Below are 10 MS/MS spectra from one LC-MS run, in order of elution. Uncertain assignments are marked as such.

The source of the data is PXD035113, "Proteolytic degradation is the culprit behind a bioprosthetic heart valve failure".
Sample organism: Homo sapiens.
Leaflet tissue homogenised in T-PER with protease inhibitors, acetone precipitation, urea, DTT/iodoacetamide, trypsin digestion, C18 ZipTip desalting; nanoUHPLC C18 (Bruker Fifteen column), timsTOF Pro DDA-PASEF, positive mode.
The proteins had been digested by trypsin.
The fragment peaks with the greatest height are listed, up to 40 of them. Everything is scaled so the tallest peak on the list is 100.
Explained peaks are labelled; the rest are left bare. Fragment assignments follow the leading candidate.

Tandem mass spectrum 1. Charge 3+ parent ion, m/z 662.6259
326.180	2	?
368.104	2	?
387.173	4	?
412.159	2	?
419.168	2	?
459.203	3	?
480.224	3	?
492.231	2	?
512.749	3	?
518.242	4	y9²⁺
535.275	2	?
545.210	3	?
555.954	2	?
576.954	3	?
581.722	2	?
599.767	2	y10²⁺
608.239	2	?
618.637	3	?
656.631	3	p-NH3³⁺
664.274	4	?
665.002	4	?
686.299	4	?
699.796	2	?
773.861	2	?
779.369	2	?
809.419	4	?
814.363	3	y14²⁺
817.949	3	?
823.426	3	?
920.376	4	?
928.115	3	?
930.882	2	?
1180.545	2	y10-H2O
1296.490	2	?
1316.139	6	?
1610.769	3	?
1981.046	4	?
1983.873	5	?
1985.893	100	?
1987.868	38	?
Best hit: SNVGAWGDYDDSAFVEPR selected as M+1 (confidence 45%); SN(deam)VGAWGDYDDSAFVEPR (confidence 5%)

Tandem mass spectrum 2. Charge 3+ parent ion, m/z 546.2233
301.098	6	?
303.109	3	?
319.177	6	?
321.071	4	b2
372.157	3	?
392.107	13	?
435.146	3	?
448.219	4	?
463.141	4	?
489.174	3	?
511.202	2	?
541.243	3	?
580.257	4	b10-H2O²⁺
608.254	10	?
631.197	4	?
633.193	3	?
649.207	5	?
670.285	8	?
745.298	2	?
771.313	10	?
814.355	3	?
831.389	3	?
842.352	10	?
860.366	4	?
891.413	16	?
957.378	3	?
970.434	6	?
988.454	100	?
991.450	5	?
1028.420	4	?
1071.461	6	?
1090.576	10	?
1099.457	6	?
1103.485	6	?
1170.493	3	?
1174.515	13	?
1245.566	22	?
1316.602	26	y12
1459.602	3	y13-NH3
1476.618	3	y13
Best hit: C(cam)C(cam)QGVTDLSRHC(cam)SG (confidence 35%)

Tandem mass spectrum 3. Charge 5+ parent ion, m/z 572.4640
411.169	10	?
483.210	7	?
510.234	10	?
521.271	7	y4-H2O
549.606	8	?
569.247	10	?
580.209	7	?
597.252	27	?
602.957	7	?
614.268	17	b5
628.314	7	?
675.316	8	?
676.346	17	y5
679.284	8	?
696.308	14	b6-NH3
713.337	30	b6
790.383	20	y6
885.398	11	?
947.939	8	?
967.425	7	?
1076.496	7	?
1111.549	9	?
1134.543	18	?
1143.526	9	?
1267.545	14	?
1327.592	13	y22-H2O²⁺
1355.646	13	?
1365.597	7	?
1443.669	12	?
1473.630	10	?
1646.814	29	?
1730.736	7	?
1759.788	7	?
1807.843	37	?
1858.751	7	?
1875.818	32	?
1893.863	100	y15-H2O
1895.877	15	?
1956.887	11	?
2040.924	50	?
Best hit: WQQGNVFSC(cam)SVMH(cam)EALHNHYTQK (confidence 15%); WQQGNVFSC(cam)SVM(cam)HEALHNHYTQK (confidence 10%); WQQGNVFSC(cam)SVMHE(cam)ALHNHYTQK (confidence 10%); WQQGNVFSC(cam)SVMHEALH(cam)NHYTQK (confidence 5%)

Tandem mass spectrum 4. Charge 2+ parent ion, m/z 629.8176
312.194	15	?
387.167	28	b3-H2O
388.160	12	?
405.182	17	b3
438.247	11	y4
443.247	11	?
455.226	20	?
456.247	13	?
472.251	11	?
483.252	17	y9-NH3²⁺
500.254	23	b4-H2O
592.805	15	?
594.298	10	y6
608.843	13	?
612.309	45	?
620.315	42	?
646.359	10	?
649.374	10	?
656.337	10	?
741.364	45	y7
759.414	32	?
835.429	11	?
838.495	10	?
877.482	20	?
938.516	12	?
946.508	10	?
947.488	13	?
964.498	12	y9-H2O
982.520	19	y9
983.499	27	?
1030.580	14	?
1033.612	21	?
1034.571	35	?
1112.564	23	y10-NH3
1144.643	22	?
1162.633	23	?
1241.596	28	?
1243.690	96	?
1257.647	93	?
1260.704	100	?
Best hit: EFQLFSS(-h2o)PHGK (confidence 25%); EFQLFS(-h2o)SPHGK (confidence 25%)

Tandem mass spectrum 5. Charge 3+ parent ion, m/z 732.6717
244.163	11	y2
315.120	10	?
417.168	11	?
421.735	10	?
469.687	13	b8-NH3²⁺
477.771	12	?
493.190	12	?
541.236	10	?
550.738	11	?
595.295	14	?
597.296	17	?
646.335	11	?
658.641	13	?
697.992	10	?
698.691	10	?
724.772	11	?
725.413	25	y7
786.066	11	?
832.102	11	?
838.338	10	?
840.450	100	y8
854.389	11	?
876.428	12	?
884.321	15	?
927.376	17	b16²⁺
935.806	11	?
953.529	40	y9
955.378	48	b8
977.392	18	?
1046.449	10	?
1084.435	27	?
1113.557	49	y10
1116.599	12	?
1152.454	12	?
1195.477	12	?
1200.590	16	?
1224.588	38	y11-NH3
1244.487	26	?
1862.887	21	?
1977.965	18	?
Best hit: KC(cam)SYTEDAQC(cam)IDGT(-h2o)IEVPK (confidence 20%); KC(cam)SYTEDAQC(cam)IDGTIE(-h2o)VPK (confidence 15%)

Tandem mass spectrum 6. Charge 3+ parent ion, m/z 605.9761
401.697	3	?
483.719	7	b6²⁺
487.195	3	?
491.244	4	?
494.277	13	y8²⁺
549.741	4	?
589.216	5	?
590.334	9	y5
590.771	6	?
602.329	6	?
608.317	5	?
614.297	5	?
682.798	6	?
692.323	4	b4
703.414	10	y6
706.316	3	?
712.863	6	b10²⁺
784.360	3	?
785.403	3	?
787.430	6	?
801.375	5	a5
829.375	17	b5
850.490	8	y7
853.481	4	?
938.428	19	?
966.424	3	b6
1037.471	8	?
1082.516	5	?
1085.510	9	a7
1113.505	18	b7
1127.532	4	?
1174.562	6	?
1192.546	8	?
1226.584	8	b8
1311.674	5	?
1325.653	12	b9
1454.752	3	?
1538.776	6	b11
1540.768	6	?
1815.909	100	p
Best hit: (cam)-YREWHHFLVVNMK (confidence 60%); YRE(cam)WHHFLVVNMK (confidence 5%)

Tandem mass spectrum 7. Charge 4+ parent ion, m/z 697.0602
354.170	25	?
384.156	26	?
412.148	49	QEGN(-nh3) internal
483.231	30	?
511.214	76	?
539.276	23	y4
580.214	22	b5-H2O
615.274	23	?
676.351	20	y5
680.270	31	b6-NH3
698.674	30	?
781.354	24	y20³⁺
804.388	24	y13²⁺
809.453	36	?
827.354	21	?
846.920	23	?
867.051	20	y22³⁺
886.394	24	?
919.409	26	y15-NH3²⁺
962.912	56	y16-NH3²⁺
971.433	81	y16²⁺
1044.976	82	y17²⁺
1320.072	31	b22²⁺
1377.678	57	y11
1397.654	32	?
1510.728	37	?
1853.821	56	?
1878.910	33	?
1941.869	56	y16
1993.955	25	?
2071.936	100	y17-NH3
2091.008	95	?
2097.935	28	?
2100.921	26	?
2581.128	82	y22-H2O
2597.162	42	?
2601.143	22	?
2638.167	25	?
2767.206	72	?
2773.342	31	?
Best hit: WQEGN(-nh3)VFSC(cam)SVMHEALHNHYTQK (confidence 25%); WQ(-nh3)EGNVFSC(cam)SVMHEALHNHYTQK (confidence 10%)

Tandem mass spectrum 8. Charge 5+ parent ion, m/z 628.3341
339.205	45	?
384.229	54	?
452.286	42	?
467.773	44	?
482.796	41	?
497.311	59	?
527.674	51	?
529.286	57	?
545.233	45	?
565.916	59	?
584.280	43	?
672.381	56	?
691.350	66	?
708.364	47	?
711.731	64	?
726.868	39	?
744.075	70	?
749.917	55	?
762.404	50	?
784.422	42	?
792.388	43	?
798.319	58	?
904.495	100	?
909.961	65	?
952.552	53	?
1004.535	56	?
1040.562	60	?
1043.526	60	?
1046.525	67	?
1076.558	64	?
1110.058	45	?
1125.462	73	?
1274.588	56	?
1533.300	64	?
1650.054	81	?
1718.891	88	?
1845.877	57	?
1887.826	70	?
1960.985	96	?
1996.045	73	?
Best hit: unknown

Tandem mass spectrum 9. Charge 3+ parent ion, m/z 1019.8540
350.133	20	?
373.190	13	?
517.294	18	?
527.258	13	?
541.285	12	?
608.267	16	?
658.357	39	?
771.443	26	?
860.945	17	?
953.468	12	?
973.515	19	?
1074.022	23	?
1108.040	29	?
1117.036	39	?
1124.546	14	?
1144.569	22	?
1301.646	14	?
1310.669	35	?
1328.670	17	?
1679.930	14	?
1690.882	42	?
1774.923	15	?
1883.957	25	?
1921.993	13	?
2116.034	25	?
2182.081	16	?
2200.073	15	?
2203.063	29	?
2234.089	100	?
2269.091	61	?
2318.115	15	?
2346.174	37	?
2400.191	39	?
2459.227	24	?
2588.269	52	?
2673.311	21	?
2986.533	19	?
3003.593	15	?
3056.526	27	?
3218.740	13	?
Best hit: none found

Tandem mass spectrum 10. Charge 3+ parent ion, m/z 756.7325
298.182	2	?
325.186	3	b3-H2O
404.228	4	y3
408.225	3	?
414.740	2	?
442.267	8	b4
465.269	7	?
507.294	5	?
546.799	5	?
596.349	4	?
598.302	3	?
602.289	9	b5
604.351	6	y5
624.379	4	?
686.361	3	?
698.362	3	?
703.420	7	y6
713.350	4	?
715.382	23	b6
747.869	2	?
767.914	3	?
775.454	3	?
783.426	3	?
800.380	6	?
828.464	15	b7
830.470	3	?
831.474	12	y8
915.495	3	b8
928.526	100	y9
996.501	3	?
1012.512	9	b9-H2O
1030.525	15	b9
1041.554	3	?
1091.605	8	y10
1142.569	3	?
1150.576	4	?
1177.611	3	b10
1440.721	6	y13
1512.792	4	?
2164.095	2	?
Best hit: (cam)-ATLVC(cam)LISDFYPGAVTVAWK (confidence 70%)